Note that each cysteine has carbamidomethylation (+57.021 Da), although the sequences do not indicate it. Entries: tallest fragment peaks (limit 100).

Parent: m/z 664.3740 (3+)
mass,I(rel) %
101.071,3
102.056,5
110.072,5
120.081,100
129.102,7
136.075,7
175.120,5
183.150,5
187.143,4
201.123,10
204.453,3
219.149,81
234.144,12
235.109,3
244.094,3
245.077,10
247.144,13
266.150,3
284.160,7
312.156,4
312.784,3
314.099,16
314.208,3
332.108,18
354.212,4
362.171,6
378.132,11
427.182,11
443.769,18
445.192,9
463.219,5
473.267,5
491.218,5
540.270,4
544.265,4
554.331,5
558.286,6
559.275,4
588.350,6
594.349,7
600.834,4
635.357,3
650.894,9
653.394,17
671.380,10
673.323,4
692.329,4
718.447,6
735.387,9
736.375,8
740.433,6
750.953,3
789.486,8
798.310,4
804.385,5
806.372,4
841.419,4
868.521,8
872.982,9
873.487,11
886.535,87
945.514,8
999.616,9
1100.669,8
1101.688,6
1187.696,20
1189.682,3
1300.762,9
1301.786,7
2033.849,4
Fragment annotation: 234.144 is y2 +SK; 718.447 is y7; 789.486 is y8 +A; 886.535 is y9 +P; 443.769 is y9²⁺; 999.616 is y10 +L; 1100.669 is y11 +T; 1187.696 is y12 +S; 594.349 is y12²⁺; 1300.762 is y13 +L; 650.894 is y13²⁺; 750.953 is y15²⁺ +SL; 872.982 is y17²⁺ +DE; 247.144 is b2 +FV; 362.171 is b3 +D; 491.218 is b4 +E; 129.102 is y1-H2O; 868.521 is y9-H2O; 673.323 is b6-H2O; 219.149 is a2; 463.219 is a4; 201.123 is int. SL; 245.077 is int. DE; 314.099 is int. DES-H2O; 314.208 is int. SLL; 332.108 is int. DES; 354.212 is int. PAGK; 445.192 is int. DESL; 554.331 is int. PAGKSL; 102.056 is imm(E); 120.081 is imm(F); 873.487 is y17²⁺ iso1
Top candidate: FVDESLLSTLPAGKSLVSK
Est. probability: 0.99
Lower-ranked matches: -
Modifications: none | Elemental formula: C90H151N21O29 | Calculated mass: 1990.0987 Da | Precursor mass error: +0.8 ppm | Intensity explained: 71% | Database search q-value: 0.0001 | Source protein: Cytochrome b-c1 complex subunit 2, mitochondrial (QCR2, P07257) | Location: 200-218 | Residues whose order the peaks leave open: F1-V2, S5-L6, G13-V17, S18-K19

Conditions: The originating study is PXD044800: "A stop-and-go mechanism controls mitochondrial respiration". Sample organism: Saccharomyces cerevisiae. Sample details: material: mitochondria. Enzymatic digestion was performed using trypsin. These spectra were measured on Orbitrap Exploris 480.